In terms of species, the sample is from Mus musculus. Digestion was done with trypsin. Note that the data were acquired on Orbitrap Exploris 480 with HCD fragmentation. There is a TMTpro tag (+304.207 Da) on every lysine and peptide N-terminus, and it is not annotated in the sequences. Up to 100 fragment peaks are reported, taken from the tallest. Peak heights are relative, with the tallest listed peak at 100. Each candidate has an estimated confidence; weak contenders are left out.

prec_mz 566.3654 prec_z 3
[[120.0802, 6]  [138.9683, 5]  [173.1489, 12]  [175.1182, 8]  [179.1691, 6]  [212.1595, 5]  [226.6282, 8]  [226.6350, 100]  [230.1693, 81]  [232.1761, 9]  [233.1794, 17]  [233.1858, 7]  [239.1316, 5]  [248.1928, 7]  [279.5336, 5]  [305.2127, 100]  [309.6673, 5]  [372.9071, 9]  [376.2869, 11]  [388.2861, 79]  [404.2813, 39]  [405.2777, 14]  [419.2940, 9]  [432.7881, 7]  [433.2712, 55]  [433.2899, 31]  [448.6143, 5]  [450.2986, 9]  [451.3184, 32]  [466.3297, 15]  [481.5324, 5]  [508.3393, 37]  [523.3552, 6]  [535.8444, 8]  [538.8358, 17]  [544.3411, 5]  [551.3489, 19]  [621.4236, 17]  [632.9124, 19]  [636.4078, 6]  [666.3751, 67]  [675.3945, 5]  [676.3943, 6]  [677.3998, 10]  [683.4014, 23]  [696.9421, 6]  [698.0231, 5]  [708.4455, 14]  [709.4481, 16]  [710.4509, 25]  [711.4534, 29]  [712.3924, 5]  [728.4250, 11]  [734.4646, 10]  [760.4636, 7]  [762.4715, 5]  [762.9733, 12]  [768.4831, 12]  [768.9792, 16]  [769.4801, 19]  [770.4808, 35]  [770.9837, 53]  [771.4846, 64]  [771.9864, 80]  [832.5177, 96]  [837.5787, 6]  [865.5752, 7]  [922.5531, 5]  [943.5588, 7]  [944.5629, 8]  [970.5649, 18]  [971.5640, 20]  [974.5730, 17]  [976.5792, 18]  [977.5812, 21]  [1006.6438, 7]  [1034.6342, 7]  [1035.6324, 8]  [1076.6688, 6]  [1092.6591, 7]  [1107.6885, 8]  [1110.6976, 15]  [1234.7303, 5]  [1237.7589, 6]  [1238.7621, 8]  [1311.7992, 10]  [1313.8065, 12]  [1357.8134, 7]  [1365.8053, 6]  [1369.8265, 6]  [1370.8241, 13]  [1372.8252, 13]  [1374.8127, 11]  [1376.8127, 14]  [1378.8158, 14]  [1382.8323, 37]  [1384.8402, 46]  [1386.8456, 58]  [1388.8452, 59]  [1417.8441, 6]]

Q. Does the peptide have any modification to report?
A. Negative.

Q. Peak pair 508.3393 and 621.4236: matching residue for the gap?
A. The separation is 113.0843, consistent with leucine or isoleucine (L/I) at residue mass 113.0841.

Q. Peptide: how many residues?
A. Residues: 7.

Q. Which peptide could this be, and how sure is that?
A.
  QKPNLGK [0.95]

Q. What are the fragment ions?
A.
ion	m/z
cleaved tag	305.21
a1	405.28
b1	433.27
b2++	433.29
y1	451.32
y2	508.34
b4++	538.84
y3	621.42
y6++	632.91
y5	832.52
a2	837.58
b2	865.58
b4	1076.67

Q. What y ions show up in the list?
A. y1, y2, y3, y5 and y6.

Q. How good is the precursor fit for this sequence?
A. The error is -4.3 ppm relative to the theoretical m/z of 566.3679.